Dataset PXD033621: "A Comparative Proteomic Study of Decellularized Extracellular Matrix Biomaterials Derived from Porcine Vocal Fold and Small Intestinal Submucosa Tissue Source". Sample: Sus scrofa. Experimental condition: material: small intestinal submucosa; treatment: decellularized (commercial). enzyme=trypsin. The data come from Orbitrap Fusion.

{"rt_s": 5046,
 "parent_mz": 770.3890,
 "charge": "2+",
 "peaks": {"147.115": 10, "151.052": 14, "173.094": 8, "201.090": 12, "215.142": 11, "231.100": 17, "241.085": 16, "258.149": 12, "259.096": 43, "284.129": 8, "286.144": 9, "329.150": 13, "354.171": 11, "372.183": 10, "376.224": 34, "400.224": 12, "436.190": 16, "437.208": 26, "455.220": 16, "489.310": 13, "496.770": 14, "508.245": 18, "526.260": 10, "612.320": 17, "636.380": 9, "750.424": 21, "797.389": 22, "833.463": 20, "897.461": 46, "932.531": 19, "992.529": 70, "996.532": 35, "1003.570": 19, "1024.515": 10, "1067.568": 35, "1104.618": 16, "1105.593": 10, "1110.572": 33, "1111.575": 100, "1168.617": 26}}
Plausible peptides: {"EELTAVM(ox)NFLTQK": 0.99}
Calculated mass: 1538.7650 Da
Mass error: -1.0 ppm
Intensity explained: 53%
Order not fixed by the main ion series: T11-Q12
Fragment matches: {"147.115": "y1", "173.094": "int TA", "215.142": "int LT", "231.100": "a2", "241.085": "b2-H2O", "258.149": "y2-NH3", "259.096": "b2", "354.171": "b3-H2O", "372.183": "b3", "376.224": "y3", "455.220": "b4-H2O", "489.310": "y4", "526.260": "b5-H2O", "636.380": "y5", "750.424": "y6", "833.463": "y7-CH4SO", "897.461": "y7", "932.531": "y8-CH4SO", "996.532": "y8", "1003.570": "y9-CH4SO", "1067.568": "y9", "1104.618": "y10-CH4SO", "1168.617": "y10"}